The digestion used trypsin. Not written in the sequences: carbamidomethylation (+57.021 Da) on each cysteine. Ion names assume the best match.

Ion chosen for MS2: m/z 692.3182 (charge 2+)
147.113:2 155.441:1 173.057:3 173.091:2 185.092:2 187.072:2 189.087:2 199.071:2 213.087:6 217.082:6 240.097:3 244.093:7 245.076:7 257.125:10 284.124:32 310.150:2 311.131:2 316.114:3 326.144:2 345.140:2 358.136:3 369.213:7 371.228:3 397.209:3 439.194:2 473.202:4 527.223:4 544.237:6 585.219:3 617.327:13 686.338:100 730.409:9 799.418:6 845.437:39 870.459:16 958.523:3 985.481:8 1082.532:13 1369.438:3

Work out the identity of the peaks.
686.338 [y5]; 799.418 [y6 +L]; 870.459 [y7 +A]; 985.481 [y8 +D]; 1082.532 [y9 +P]; 173.057 [b2 +DG]; 585.219 [b6]; 185.092 [int PD-CO]; 187.072 [int GE]; 213.087 [int PD]; 284.124 [int GEP]; 326.144 [int PNN]; 397.209 [int PDAL]

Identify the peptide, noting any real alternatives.
DGEPDALPNNWR [secure, 99%]
Probably co-isolated: SEQQAQGADEAIDLNNELK, 3+, precursor 691.66. Ions: 147.113 [y1]; 217.082 [b2]; 345.140 [b3]; 473.202 [b4]; 544.237 [b5]; 617.327 [y5]; 730.409 [y6]; 845.437 [y7]; 958.523 [y8]